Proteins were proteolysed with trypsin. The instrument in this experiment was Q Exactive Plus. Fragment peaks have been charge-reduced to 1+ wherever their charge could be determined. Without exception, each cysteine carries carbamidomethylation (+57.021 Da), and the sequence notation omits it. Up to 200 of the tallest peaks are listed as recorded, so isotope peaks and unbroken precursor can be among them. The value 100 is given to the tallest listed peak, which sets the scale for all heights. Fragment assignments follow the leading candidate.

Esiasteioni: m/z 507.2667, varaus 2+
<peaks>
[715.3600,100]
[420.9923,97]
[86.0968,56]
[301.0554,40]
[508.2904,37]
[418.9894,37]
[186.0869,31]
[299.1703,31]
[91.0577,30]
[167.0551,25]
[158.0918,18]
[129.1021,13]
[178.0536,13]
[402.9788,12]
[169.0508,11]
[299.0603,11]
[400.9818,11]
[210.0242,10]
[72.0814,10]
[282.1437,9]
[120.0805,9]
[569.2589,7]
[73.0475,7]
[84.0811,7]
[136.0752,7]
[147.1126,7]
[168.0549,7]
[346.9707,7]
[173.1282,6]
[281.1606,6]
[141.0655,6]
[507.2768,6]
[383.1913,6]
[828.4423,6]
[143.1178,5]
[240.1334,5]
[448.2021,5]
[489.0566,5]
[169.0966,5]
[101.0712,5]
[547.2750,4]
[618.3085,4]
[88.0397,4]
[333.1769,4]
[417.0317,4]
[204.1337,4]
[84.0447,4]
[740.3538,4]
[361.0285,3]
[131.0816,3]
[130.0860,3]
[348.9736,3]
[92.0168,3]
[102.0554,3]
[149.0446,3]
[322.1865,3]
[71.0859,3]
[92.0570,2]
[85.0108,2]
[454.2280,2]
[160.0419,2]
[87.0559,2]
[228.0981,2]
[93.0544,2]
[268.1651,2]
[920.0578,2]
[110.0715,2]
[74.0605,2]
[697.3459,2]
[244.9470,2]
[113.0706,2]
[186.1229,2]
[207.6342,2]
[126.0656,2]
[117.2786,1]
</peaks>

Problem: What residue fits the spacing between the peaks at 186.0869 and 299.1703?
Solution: The residue matching the gap of 113.0834 is leucine or isoleucine (L/I), residue mass 113.0841.

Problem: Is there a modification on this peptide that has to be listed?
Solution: No modifications to list.

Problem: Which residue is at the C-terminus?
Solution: Lysine, written K.

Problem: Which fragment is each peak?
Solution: {"72.0814": "imm(V)", "84.0811": "imm(K-NH3)", "86.0968": "imm(L/I)", "87.0559": "a(1)", "88.0397": "imm(D)", "129.1021": "y(1)-H2O", "130.0860": "y(1)-NH3", "147.1126": "y(1)", "158.0918": "a(2)", "186.0869": "b(2)", "268.1651": "internal PAV", "281.1606": "b(3)-H2O", "282.1437": "b(3)-NH3", "299.1703": "b(3)", "333.1769": "y(3)", "383.1913": "internal PAVD", "448.2021": "y(4)", "454.2280": "internal PAVDA", "547.2750": "y(5)", "569.2589": "internal PAVDAD", "618.3085": "y(6)", "697.3459": "y(7)-H2O", "715.3600": "y(7)", "828.4423": "y(8)"}

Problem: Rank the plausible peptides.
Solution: NALPAVDADK (0.99)

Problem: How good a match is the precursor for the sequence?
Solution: From the calculated m/z, 507.2667, an error of -0.1 ppm follows.

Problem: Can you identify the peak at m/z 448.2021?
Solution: The signal at m/z 448.2021 is annotated y(4): the last 4 residues (DADK), charge 1+.

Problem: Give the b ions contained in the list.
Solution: b2 and b3.

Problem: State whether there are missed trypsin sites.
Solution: None present.